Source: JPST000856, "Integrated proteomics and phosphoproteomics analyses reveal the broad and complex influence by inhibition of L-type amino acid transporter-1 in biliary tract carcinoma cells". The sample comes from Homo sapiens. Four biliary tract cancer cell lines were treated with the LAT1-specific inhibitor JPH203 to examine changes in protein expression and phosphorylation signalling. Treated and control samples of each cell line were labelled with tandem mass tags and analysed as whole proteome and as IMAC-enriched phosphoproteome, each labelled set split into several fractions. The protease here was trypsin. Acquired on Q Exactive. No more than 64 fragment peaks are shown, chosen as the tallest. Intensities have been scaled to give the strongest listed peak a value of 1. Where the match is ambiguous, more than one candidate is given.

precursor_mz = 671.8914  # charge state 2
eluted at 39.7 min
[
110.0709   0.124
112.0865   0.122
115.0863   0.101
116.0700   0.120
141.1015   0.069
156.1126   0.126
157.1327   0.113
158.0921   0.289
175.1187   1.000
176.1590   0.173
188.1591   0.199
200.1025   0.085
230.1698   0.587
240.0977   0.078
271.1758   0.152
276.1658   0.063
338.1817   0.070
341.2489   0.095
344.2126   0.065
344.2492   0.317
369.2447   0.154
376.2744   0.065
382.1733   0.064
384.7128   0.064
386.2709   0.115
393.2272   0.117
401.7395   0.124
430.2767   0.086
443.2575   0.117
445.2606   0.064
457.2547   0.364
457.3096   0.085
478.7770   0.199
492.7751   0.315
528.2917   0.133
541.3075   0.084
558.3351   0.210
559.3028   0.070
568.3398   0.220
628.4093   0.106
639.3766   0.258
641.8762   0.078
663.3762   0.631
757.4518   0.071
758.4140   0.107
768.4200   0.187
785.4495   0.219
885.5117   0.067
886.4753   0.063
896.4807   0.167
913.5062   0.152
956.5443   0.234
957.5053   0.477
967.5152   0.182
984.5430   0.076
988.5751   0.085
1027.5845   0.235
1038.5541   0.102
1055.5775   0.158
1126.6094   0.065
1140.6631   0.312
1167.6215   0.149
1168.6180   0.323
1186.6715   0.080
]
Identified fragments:
175.1187  y1+
430.2767  y4+
558.3351  y5+
758.4140  y7+
886.4753  y8+
957.5053  y9+
386.2709  b1+
457.3096  b2+
785.4495  b5+
393.2272  b5++
913.5062  b6+
457.2547  b6++
984.5430  b7+
492.7751  b7++
1055.5775  b8+
528.2917  b8++
158.0921  y1-NH3+
271.1758  y2-NH3+
541.3075  y5-NH3+
568.3398  b3-NH3+
639.3766  b4-NH3+
768.4200  b5-NH3+
384.7128  b5-NH3++
896.4807  b6-NH3+
967.5152  b7-NH3+
1038.5541  b8-NH3+
757.4518  a5+
885.5117  a6+
956.5443  a7+
1027.5845  a8+
663.3762  prec-NH3++
200.1025  AQ internal
112.0865  immonium R-NH3
230.1698  intact tag
Putative peptide: (tmt)-RAQAEQAALR
Chance of being right: 0.99
Monoisotopic mass: 1341.7680 Da
Precursor mass error: +0.2 ppm
Bonds covered: 8 of 9
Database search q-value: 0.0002
Organism: Homo sapiens
Neutral mass: 1341.768 Da
Order not shown by the fragments: A4-E5